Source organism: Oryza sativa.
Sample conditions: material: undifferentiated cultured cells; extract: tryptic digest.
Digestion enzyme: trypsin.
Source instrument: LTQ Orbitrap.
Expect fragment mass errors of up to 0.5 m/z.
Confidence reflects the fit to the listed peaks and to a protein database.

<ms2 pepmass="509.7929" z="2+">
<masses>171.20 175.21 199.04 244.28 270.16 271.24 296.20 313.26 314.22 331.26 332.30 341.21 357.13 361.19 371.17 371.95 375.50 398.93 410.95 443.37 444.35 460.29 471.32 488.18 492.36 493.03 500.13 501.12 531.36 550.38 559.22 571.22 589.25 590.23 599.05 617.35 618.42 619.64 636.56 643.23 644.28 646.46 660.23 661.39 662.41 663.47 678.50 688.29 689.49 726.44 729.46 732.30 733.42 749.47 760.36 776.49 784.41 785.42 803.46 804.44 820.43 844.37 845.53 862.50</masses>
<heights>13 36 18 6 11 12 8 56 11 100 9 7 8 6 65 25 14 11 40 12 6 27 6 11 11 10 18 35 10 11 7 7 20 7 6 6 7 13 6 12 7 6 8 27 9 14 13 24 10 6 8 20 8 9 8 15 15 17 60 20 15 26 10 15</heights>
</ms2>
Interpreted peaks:
175.21 y1 +R
331.26 y2 +R
460.29 y3 +E
531.36 y4 +A
678.50 y5 +F
749.47 y6 +A
375.50 y6^2+
820.43 y7 +A
410.95 y7^2+
199.04 b2 +VV
270.16 b3 +A
341.21 b4 +A
488.18 b5 +F
559.22 b6 +A
688.29 b7 +E
844.37 b8 +R
313.26 y2-18
171.20 a2
501.12 precursor-18^2+
845.53 b8 M+1
Top candidate: VVAAFAERR (almost certain, 99%)
Molecular formula: C45H75N15O12
Theoretical neutral mass: 1017.5720 Da
Precursor mass error: -0.7 ppm
Share of listed intensity explained: 45%
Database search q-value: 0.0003
Precursor neutral mass: 1017.571 Da
Residues whose order the peaks leave open: none